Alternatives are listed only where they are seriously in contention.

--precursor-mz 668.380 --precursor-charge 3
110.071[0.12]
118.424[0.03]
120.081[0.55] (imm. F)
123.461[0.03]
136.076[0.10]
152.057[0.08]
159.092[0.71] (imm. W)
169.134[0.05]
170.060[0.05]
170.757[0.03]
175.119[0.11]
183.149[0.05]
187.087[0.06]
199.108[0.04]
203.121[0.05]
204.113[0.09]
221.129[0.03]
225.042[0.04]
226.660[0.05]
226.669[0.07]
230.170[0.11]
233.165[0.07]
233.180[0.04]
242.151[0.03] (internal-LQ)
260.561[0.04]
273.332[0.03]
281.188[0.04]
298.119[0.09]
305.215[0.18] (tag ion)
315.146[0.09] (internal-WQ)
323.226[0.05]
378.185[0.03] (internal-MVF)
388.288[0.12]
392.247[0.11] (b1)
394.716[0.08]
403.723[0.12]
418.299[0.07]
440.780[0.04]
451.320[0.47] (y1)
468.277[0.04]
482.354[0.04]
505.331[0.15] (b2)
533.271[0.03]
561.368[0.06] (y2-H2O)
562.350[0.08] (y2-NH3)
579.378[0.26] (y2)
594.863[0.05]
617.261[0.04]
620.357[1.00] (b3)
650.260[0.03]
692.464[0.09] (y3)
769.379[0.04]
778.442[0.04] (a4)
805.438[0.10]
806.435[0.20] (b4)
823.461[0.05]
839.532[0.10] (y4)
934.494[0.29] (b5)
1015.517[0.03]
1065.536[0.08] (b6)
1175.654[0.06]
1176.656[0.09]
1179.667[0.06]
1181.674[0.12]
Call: [TMTpro]-SLDWQMVFLQK[TMTpro] - near certain
Theoretical neutral mass: 2002.1207 Da; Intensity explained: 62%; Bond coverage: 10 of 10; Organism: Homo sapiens; Stretches of unproven order: none

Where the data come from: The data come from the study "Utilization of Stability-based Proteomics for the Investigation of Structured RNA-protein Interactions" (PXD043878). Biological source: Homo sapiens. Recorded for this sample: strain: LNCaP; material: nuclear lysate. Enzyme used for proteolysis: trypsin. The fragmentation method was HCD, and the measurements were made on Orbitrap Exploris 480.